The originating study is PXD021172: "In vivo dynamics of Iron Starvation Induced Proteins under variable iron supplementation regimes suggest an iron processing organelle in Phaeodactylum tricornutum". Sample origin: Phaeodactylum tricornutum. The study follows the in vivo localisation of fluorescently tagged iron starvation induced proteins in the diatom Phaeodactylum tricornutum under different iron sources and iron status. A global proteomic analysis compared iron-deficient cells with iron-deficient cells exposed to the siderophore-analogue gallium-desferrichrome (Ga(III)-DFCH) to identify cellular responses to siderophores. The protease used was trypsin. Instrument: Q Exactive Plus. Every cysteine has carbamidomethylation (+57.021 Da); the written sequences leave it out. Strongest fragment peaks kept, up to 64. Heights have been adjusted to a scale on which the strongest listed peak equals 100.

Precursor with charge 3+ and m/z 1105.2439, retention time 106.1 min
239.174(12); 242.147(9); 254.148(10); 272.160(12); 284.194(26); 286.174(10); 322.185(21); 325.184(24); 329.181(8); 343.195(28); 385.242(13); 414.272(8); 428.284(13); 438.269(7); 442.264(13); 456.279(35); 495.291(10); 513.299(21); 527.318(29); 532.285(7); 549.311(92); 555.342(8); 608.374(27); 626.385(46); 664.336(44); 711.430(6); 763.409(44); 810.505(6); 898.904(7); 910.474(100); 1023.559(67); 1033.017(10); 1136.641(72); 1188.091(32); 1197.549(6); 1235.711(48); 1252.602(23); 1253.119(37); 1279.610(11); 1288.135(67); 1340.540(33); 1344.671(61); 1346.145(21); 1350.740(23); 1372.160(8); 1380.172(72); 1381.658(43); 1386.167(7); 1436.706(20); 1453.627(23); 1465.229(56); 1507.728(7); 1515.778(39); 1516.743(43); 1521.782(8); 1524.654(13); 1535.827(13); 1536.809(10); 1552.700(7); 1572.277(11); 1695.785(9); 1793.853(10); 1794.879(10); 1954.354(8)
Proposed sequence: VALTGLAIAEYFRDEEGQDVLLFVDNIFR
Confidence: 99%
Modified residues: none | Molecular formula: C152H233N37O46 | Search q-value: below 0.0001 | Protein: ATP synthase subunit beta (atpB, B7FS46) | Location: 258-286 | Taxon: Phaeodactylum tricornutum | Precursor neutral mass: 3312.710 Da | Order not fixed by the main ion series: V1-A2, Y11-F12, R13-E16, G17-Q18, N26-I27, F28-R29
Ions assigned: 242.147 int(GLA), 254.148 int(LTG-H2O), 272.160 int(LTG), 284.194 b(3), 286.174 int(ALT), 322.185 y(2), 343.195 int(ALTG), 385.242 b(4), 414.272 a(5), 442.264 b(5), 532.285 y(4)-NH3, 549.311 y(4), 555.342 b(6), 608.374 b(7)-H2O, 626.385 b(7), 664.336 y(5), 763.409 y(6), 810.505 b(9), 910.474 y(7), 1023.559 y(8), 1033.017 y(17)++, 1136.641 y(9), 1188.091 y(19)++, 1235.711 y(10), 1252.602 y(20)++, 1279.610 y(21)-NH3++, 1288.135 y(21)++, 1344.671 y(22)++, 1350.740 y(11), 1380.172 y(23)++, 1436.706 y(24)++, 1465.229 y(25)++, 1515.778 y(26)++, 1535.827 y(13), 1572.277 y(27)++